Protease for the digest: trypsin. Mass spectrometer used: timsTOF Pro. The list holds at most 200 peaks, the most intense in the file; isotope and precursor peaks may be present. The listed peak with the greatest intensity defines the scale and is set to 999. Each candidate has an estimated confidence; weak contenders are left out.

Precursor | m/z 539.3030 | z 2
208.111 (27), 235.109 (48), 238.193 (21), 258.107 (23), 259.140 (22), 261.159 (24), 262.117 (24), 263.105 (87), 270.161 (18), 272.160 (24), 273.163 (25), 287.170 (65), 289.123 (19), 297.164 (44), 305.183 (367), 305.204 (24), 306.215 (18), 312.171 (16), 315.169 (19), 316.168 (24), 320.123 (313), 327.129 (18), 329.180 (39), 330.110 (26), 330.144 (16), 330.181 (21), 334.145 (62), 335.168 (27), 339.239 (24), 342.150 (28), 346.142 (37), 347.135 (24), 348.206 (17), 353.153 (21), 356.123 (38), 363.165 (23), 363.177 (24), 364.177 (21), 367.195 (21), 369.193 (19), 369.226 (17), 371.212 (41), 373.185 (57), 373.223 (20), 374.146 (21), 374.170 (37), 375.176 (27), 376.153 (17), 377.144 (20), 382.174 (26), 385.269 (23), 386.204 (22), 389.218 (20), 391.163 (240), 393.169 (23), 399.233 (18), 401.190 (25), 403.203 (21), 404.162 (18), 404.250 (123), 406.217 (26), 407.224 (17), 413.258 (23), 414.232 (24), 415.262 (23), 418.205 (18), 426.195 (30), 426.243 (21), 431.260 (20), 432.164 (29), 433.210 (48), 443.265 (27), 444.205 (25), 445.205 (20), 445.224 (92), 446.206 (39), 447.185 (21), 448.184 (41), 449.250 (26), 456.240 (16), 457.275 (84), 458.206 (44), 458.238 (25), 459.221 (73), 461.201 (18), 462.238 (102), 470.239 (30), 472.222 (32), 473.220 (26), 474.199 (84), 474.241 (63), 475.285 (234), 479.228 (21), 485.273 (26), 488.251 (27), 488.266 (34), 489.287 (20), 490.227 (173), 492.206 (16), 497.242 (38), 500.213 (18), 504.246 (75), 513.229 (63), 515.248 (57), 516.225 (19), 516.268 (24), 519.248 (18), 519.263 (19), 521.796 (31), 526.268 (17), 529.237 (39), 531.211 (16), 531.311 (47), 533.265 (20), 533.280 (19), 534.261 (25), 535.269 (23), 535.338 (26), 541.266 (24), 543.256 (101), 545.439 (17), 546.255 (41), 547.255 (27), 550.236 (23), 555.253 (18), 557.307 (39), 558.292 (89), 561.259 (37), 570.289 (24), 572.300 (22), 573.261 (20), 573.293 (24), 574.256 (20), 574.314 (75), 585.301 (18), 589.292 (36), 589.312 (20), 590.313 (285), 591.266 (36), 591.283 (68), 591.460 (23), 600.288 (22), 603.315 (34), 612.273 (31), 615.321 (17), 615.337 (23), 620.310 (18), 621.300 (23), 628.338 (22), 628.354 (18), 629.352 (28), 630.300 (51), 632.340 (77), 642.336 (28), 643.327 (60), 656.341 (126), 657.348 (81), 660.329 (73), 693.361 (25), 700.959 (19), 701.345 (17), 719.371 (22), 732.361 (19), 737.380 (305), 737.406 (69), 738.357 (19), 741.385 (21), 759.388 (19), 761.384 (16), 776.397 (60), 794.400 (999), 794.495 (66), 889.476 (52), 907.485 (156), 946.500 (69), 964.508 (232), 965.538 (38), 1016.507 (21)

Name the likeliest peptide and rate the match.
LGLGFDAVTGK
How sure: 99%

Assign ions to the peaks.
272.160 [internal-AVT], 287.170 [y3-18], 305.183 [y3], 320.123 [internal-GFD], 329.180 [internal-AVTG], 369.193 [y7^2], 391.163 [internal-GFDA], 404.250 [y4], 433.210 [internal-LGFD], 457.275 [y5-18], 474.241 [y10-17^2], 475.285 [y5], 572.300 [y6-18], 585.301 [b6-18], 590.313 [y6], 603.315 [b6], 656.341 [b7-18], 657.348 [b7-18+i], 719.371 [y7-18], 737.380 [y7], 776.397 [y8-18], 794.400 [y8], 889.476 [y9-18], 907.485 [y9], 946.500 [y10-18], 964.508 [y10]

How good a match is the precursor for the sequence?
Using the theoretical m/z of 539.3006, one obtains an error of +4.5 ppm.

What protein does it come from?
Complement component C7 (GSONMT00004195001, A0A060YFI6, Oncorhynchus mykiss), residues 148 to 158; number of other genes with the same peptide: 4.

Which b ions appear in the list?
b6.